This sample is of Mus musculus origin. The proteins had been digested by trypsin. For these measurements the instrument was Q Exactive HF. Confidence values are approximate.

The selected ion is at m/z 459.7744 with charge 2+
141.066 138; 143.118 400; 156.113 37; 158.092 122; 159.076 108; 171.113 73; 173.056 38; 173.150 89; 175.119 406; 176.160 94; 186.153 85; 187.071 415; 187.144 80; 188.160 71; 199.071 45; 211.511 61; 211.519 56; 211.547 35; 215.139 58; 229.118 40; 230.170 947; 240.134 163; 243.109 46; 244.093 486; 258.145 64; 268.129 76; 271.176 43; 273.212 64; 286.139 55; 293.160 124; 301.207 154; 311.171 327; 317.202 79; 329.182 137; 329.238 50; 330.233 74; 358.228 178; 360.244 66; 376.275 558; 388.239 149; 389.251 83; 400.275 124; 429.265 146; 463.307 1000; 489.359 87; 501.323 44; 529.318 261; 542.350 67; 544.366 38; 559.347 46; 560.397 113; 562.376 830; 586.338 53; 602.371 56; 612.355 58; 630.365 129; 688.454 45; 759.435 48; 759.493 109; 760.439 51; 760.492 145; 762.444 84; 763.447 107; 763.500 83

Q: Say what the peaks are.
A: 159.076 [a2+] | 187.071 [b2+] | 230.170 [tag ion] | 244.093 [b3+] | 286.139 [internal DGI] | 358.228 [y5-NH3++] | 376.275 [y1+] | 463.307 [y2+] | 544.366 [y3-H2O+] | 562.376 [y3+]

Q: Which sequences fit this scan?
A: ADGIVSK[TMT6plex]
Estimated confidence: 95%
Alternative assignments: none

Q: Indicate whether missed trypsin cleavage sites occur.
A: None.

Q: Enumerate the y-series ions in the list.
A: y1, y2 and y3.

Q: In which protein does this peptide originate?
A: Small ribosomal subunit protein eS21 (Rps21, Q9CQR2), residues 75 to 81; number of other genes with the same peptide: 1.

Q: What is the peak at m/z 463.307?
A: Identity of m/z 463.307: y2+ - the last 2 residues (SK), charge 1+.